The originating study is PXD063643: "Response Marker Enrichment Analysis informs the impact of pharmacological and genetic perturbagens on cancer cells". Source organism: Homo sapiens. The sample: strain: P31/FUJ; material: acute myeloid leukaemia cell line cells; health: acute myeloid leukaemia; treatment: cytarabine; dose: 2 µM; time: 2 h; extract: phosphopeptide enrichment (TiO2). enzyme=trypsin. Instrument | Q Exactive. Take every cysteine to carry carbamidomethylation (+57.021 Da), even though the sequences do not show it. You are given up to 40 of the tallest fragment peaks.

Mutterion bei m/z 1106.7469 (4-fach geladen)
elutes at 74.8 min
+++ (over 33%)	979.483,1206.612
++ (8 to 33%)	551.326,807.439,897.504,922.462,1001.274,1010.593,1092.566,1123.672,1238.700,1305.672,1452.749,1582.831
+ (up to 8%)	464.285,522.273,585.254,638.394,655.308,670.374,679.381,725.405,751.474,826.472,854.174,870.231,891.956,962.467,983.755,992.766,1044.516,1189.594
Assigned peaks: 464.285 is y4+, 551.326 is y5+ +S, 679.381 is y6+ +Q, 807.439 is y7+ +Q, 922.462 is y8+ +D, 979.483 is y9+ +G, 1092.566 is y10+ +L, 1206.612 is y11+ +N, 1305.672 is y12+ +V, 1452.749 is y13+ +F, 826.472 is b8+, 897.504 is b9+ +A, 1010.593 is b10+ +L, 1123.672 is b11+ +L, 1238.700 is b12+ +D, 670.374 is b13++ +T, 1582.831 is b15+ +QD, 1044.516 is b19++, 962.467 is y9-NH3+, 1189.594 is y11-NH3+, 725.405 is b14-H2O++
Assignment: TASIKPEVALLDTQDMENMS[Phospho]DDDGWEFVNLGDQQSFGIK
Probability: 85%
Also possible: something unlisted, 15%
PTMs: phosphorylation on S20
Molecular formula: C187H288N47O71PS2
Intensity explained: 90%
Bonds covered: 18 of 38
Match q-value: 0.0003
Source protein: Importin-5 (IPO5, O00410)
Organism: Homo sapiens
Order not shown by the fragments: T1-V8, Q14-D15, M16-M19, S20-E26, F36-K39